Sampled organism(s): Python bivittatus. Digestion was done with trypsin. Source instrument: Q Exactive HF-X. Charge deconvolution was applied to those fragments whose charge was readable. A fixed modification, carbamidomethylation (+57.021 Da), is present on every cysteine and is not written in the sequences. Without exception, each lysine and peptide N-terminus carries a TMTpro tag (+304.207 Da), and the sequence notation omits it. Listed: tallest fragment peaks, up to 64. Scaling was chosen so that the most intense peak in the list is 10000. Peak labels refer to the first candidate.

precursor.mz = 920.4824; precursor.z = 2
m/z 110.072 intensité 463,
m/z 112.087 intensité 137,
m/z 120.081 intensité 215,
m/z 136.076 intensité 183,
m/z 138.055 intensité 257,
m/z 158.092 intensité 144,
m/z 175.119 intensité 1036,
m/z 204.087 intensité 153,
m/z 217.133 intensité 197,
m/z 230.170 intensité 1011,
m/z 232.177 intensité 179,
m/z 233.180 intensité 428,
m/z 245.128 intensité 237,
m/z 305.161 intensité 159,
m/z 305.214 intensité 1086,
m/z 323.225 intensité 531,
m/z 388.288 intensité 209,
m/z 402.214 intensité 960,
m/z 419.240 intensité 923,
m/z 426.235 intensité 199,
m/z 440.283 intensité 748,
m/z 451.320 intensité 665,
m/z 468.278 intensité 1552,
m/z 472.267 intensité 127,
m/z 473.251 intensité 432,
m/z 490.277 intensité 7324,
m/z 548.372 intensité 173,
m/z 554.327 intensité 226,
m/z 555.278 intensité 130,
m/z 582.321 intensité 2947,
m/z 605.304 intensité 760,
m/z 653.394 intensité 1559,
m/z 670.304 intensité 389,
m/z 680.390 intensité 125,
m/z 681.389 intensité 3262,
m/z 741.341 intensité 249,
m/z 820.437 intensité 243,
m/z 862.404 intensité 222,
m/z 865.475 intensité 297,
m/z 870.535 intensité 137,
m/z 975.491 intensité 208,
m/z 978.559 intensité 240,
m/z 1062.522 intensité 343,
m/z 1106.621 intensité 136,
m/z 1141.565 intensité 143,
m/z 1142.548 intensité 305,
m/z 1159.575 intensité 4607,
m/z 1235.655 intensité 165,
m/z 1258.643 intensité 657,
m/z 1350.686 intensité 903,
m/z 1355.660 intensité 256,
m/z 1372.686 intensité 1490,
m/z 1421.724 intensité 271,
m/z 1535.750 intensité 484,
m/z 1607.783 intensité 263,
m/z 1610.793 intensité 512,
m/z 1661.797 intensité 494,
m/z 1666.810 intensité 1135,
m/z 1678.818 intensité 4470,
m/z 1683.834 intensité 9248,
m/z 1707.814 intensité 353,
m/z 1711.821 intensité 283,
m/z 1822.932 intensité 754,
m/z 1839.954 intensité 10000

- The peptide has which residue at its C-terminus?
  Arginine, written R.

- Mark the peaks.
  175.119	y1
419.240	y3
490.277	y4
605.304	y5
862.404	y7
975.491	y8
1062.522	y9
1159.575	y10
1258.643	y11
1372.686	y12
468.278	b1
582.321	b2
681.389	b3
865.475	b5
978.559	b6
1106.621	b7
1235.655	b8
1350.686	b9
1421.724	b10
158.092	y1-NH3
305.161	y2-NH3
402.214	y3-NH3
472.267	y4-H2O
473.251	y4-NH3
1141.565	y10-H2O
1142.548	y10-NH3
1355.660	y12-NH3
440.283	a1
554.327	a2
653.394	a3
1839.954	parent
217.133	int. PF-CO
245.128	int. PF
426.235	int. PSLQ
555.278	int. PSLQE
670.304	int. PSLQED
112.087	R-NH3 immonium
120.081	F immonium
136.076	Y immonium
305.214	intact tag

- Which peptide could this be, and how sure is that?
  #1 YNVPSLQEDAPFR [99%]